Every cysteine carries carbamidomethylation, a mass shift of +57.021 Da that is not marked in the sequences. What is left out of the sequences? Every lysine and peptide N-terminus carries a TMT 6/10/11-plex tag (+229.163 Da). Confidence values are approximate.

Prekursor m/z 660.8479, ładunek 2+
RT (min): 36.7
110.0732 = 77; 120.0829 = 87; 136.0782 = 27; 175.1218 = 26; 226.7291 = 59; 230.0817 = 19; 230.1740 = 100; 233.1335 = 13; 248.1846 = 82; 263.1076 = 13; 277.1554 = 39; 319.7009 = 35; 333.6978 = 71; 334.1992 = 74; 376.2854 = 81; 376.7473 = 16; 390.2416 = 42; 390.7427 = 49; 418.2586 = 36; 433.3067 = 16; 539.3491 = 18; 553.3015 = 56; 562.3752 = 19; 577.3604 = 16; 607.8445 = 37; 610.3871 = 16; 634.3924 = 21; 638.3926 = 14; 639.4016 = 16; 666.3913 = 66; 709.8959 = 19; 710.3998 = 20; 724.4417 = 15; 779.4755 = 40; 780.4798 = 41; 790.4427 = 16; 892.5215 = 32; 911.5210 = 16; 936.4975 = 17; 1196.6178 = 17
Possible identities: {"EHGLLMMNF": "low, 60%"}
Annotated peaks: {"553.30": "b3", "666.39": "b4", "333.70": "b4²⁺", "779.48": "b5", "390.24": "b5²⁺", "263.11": "y2-NH3", "638.39": "a4", "110.07": "imm H", "120.08": "imm F", "230.17": "whole tag"}

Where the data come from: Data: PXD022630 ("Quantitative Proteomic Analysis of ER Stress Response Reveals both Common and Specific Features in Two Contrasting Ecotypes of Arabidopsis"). The sample originates from Arabidopsis thaliana. Conditions of this sample: material: whole seedlings. Proteins were cut into peptides with trypsin. How were the spectra acquired? On Q Exactive, using HCD.